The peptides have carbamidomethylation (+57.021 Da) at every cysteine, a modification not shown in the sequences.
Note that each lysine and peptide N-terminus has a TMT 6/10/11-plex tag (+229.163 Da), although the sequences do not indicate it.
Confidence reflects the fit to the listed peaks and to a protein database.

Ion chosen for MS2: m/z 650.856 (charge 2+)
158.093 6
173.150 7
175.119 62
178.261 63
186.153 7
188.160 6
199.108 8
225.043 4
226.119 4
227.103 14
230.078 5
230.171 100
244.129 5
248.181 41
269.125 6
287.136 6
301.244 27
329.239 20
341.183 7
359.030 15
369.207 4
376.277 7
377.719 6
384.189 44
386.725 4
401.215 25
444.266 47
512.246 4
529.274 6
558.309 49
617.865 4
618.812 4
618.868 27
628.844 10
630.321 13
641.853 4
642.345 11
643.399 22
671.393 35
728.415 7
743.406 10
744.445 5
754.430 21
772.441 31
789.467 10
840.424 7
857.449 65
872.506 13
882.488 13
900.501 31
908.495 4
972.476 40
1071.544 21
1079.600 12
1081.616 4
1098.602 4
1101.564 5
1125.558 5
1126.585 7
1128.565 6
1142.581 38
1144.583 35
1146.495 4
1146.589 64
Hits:
  VDNITQPER [almost certain, 99%]
Chemical formula: C52[13C]4H94N15[15N]O19
Monoisotopic mass: 1299.6986 Da
Explained intensity: 62%
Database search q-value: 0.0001
Neutral mass: 1299.697 Da
Peak labels: 230.171 intact tag | 857.449 y7 | 175.119 y1 | 558.309 b3 | 444.266 b2 | 384.189 y3-NH3 | 972.476 y8 | 671.393 b4 | 772.441 b5 | 900.501 b6 | 301.244 a1 | 401.215 y3 | 643.399 a4 | 754.430 b5-H2O | 329.239 b1 | 227.103 int PE | 630.321 y5 | 882.488 b6-H2O | 872.506 a6 | 642.345 prec-NH3²⁺ | 743.406 y6 | 199.108 int PE-CO | 840.424 y7-NH3 | 287.136 y2-NH3 | 158.093 y1-NH3 | 529.274 y4 | 230.078 int DN | 744.445 a5 | 226.119 int QP | 512.246 y4-NH3 | 641.853 prec-H2O²⁺

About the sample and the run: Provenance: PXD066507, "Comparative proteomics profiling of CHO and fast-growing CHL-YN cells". The sample under study is from Cricetulus griseus. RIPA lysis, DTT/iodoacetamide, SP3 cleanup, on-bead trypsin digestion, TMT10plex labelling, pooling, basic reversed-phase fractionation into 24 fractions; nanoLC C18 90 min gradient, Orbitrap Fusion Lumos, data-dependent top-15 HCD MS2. Experimental condition: tmt channels: CHO-K1-IgG cells, CHL-YN-IgG cells, lung tissue (triplicates); fraction: 24. Digestion was done with trypsin. Instrument: Orbitrap Fusion Lumos, HCD.